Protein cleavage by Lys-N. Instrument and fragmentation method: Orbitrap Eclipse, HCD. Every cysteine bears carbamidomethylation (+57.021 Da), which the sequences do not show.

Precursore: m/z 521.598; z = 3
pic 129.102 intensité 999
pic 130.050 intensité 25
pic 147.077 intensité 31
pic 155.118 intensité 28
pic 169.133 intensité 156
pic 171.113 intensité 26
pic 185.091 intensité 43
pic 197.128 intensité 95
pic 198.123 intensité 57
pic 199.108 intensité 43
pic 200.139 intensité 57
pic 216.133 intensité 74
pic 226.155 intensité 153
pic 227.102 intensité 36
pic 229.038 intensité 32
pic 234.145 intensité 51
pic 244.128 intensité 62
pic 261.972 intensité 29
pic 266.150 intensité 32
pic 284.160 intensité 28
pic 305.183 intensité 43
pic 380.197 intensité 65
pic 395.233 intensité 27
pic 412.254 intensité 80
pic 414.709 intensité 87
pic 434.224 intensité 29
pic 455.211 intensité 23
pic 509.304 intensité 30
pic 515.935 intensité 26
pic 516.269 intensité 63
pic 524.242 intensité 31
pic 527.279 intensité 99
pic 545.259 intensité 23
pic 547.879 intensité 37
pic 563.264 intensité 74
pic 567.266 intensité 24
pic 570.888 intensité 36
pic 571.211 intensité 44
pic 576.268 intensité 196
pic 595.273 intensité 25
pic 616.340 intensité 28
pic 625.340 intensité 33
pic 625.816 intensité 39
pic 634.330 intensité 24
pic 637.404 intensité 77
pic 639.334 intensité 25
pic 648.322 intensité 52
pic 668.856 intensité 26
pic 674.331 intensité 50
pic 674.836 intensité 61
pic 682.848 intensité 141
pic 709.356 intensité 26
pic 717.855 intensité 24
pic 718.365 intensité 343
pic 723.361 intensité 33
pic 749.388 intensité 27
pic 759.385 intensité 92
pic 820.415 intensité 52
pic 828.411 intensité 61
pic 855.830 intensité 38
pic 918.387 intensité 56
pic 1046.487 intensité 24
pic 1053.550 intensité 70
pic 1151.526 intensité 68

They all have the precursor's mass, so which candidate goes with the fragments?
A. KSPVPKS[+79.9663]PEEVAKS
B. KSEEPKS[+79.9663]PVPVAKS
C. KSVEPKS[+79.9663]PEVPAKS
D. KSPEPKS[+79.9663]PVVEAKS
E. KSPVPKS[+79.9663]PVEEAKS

The answer is KSPVPKS[+79.9663]PVEEAKS, option E. Totals of matched b and y ions: 13 for A, 5 for B, 5 for C, 7 for D and 15 for E.

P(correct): 99%
Peak assignments:
198.123	b2-18
199.108	b2-17
216.133	b2
234.145	y2
266.150	int(SPV-18)
284.160	int(SPV)
305.183	y3
380.197	y7^2+
395.233	b4-17
412.254	b4
414.709	y8-98^2+
434.224	y4
455.211	int(PVEE)
509.304	b5
527.279	y10-98^2+
545.259	y5-18
563.264	y5
567.266	y10-18^2+
576.268	y10^2+
616.340	b12-98^2+
625.340	y12-98^2+
625.816	y11^2+
637.404	b6
668.856	y13-98^2+
674.331	y12^2+
674.836	y12^2+ isotope
717.855	y13^2+
759.385	y7
828.411	y8-98
1053.550	y10-98
1151.526	y10